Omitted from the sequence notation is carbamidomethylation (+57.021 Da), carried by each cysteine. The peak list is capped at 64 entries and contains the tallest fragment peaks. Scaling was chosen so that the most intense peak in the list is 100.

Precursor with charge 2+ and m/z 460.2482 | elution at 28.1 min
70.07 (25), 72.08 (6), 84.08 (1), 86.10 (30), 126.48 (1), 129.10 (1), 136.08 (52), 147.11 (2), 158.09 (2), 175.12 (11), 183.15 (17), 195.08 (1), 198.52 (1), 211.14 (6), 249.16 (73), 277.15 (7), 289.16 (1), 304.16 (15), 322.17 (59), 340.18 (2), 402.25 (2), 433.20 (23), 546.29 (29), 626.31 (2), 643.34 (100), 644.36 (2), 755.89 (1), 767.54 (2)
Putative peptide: YIPLEER [0.99]
Molecular formula: C42H66N10O13 | Calculated mass: 918.4811 Da | Precursor mass error: +0.8 ppm | Backbone bonds with an ion: 5 of 6 | Source protein: ATP-dependent RNA helicase SUB2 (SMACR_05233, A0A8S8ZT97) | Cleavage: one end was not made by the enzyme
Interpreted peaks:
- 70.07: imm. P
- 86.10: imm. L/I
- 136.08: imm. Y
- 158.09: y1-NH3
- 175.12: y1
- 183.15: internal IP-CO
- 211.14: internal IP
- 249.16: a2
- 277.15: b2
- 304.16: y2
- 322.17: y5²⁺
- 340.18: internal PLE
- 433.20: y3
- 546.29: y4
- 626.31: y5-NH3
- 643.34: y5

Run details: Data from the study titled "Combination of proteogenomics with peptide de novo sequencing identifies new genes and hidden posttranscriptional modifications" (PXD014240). The biological material was derived from Sordaria macrospora. Recorded for this sample: strain: R19027 (wild type); genotype: wild type; genome: PRJNA391581; material: mycelium; time: 7 days; medium: BMM liquid medium; method: trypsin digestion, pH 8. Enzymatic digestion was performed using trypsin.